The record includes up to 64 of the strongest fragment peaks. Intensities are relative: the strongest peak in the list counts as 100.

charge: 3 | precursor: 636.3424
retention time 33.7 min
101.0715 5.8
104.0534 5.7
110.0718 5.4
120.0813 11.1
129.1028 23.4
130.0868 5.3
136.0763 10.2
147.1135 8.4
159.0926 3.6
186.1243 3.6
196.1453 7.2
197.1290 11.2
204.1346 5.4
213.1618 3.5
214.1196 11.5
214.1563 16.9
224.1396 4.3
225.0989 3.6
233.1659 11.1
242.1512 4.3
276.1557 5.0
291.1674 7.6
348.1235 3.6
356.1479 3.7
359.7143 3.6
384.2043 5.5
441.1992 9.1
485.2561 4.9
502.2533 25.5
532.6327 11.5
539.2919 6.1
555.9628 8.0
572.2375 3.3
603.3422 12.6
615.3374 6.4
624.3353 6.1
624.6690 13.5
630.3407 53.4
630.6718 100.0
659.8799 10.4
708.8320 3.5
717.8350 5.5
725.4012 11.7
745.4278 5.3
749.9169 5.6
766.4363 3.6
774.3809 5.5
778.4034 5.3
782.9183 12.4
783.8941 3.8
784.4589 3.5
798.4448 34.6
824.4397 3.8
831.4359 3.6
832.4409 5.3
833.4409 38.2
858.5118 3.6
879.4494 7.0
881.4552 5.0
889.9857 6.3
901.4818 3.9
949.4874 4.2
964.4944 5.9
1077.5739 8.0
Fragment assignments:
mz,ion
147.1135,y1
204.1346,y2
291.1674,y3
359.7143,y7++
833.4409,y8
964.4944,y9
1077.5739,y10
539.2919,y10++
603.3422,y11++
659.8799,y12++
725.4012,y13++
782.9183,y14++
555.9628,y15+++
889.9857,y16++
242.1512,b2
129.1028,y1-H2O
130.0868,y1-NH3
186.1243,y2-H2O
774.3809,y14-NH3++
824.4397,y15-H2O++
881.4552,y16-NH3++
224.1396,b2-H2O
441.1992,b4-NH3
572.2375,b5-NH3
101.0715,a1
214.1563,a2
630.3407,parent-H2O+++
630.6718,parent-NH3+++
348.1235,internal-TDM
104.0534,Imm-M
Putative peptide: QLTDMLKLMDKGT(fo)ISGK (toss-up); QLTDMLKLMDK(fo)GTISGK (long shot)

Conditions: The sample is from Desulfofundulus sp. TPOSR. Recorded for this sample: strain: TPOSR (DSM 110707); genome: GCF_011393055.1; material: cells; treatment: lactate (20 mM) as electron donor; time: mid-exponential phase. Protease for the digest: trypsin. Instrument = Orbitrap Exploris 480; fragmentation = HCD.